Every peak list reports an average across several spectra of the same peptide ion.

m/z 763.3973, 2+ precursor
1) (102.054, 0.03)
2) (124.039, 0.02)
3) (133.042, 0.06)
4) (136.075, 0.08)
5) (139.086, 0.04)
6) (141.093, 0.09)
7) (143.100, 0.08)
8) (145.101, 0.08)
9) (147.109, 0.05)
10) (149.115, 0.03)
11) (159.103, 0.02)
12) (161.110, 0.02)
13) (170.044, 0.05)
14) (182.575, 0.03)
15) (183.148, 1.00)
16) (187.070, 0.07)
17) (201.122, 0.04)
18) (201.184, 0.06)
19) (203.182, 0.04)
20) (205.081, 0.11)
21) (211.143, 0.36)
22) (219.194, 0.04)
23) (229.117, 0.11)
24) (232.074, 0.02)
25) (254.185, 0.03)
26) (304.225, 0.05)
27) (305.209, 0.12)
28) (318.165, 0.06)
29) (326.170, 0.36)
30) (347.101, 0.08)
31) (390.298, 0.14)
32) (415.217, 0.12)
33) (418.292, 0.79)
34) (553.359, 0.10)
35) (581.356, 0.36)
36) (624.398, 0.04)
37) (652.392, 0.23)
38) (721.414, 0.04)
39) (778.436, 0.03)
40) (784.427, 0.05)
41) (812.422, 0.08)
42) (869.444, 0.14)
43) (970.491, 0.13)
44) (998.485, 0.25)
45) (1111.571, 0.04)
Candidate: [+304.2054]-IYAC[+57.0215]GELPLDA - 99%
Modified residues: an iTRAQ 8-plex tag on the N-terminus and carbamidomethylation on C4
Chemical formula: C61[13C]7H108N15[15N]O21S
Matched intensity: 86%
Protein match: Peptidyl-prolyl cis-trans isomerase CYP20-3, chloroplastic (CYP20-3, P34791)
Residues: 250-260
Taxon: Arabidopsis thaliana
Stretches of unproven order: D10-A11
Peak annotations:
- 183.148: int(LP-CO)
- 418.292: b1
- 581.356: b2
- 326.170: int(PLD)
- 211.143: int(LP)
- 998.485: b6
- 652.392: b3
- 869.444: b5
- 390.298: a1
- 970.491: a6
- 415.217: y4
- 305.209: intact tag
- 205.081: y2
- 229.117: int(LD)
- 553.359: a2
- 347.101: int(C[+57.0215]GE)
- 812.422: b4
- 136.075: immonium Y
- 187.070: y2-H2O
- 133.042: immonium C(cam)
- 318.165: y3
- 784.427: a4
- 201.122: int(LD-CO)
- 624.398: a3
- 1111.571: b7
- 102.054: immonium E
- 232.074: int(AC[+57.0215])

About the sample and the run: Organism of origin: Arabidopsis thaliana. Fragmented using HCD.